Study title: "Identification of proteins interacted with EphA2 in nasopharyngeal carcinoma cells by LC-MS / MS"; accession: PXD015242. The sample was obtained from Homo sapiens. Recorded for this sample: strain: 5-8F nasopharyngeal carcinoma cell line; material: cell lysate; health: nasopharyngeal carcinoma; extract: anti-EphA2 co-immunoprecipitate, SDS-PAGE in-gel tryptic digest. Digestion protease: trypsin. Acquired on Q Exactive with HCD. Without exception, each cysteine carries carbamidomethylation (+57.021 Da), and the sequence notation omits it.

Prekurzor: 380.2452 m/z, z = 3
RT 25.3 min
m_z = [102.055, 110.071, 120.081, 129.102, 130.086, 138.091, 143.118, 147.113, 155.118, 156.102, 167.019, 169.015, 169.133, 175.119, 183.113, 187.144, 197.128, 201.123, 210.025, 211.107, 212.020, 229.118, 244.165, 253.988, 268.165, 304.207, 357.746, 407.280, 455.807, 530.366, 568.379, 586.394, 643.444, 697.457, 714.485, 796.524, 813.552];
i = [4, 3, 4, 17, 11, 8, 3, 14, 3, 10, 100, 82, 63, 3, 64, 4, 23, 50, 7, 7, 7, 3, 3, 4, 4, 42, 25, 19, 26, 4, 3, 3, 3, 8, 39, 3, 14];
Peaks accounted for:
147.113: y1
244.165: y5(2+)
586.394: y6
714.485: y7
357.746: y7(2+)
813.552: y8
407.280: y8(2+)
129.102: y1-18
130.086: y1-17
697.457: y7-17
796.524: y8-17
268.165: b5-18(2+)
Proposed sequence: LPDVKVAGLVK
Conf.: 80%
Other possibilities: LDPVKVAGLVK (prob. 20%)
These differ by one swap of neighbours.
Neutral mass: 1137.714 Da